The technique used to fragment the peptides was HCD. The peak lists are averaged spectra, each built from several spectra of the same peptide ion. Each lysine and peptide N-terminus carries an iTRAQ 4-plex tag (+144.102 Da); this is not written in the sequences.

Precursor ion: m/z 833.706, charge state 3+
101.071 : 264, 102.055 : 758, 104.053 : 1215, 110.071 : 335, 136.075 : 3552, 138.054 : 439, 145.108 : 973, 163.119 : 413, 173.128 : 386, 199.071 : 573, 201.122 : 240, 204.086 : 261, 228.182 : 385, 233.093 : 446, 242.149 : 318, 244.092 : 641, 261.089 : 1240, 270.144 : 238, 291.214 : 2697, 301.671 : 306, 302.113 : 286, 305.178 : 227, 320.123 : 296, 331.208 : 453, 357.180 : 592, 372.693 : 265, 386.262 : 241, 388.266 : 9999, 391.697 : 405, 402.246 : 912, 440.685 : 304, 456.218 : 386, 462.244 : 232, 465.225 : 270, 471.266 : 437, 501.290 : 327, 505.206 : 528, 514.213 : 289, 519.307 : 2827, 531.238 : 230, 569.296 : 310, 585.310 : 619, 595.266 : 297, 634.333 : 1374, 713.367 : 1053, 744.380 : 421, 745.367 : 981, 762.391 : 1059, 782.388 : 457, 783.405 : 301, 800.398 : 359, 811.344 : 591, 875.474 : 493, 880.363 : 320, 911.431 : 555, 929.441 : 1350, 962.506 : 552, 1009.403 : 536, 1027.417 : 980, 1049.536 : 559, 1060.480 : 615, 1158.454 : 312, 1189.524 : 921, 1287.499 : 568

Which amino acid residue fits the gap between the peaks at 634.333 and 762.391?
gap=128.058; residue=glutamine (Q); residue mass=128.059

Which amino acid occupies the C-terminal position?
Lysine (K)

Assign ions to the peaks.
| m/z | ion |
|---|---|
| 291.214 | y1 |
| 388.266 | y2 |
| 519.307 | y3 |
| 634.333 | y4 |
| 762.391 | y5 |
| 875.474 | y6 |
| 962.506 | y7 |
| 1049.536 | y8 |
| 331.208 | b2 |
| 402.246 | b3 |
| 811.344 | b6 |
| 1027.417 | b8 |
| 1158.454 | b9 |
| 1287.499 | b10 |
| 501.290 | y3-H2O |
| 744.380 | y5-H2O |
| 745.367 | y5-NH3 |
| 372.693 | y5-H2O^2 |
| 471.266 | b4-H3PO4 |
| 585.310 | b5-H3PO4 |
| 713.367 | b6-H3PO4 |
| 800.398 | b7-H3PO4 |
| 880.363 | b7-H2O |
| 929.441 | b8-H3PO4 |
| 1009.403 | b8-H2O |
| 1060.480 | b9-H3PO4 |
| 1189.524 | b10-H3PO4 |
| 173.128 | int. SL-CO |
| 201.122 | int. SL |
| 233.093 | int. EM-CO |
| 242.149 | int. LQ |
| 244.092 | int. QD |
| 261.089 | int. EM |
| 357.180 | int. LQD |
| 101.071 | imm. Q |
| 102.055 | imm. E |
| 104.053 | imm. M |
| 136.075 | imm. Y |
| 145.108 | whole tag |

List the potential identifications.
SVAS(ph)NQSEMEYSSLQDMPK
Certainty: 99%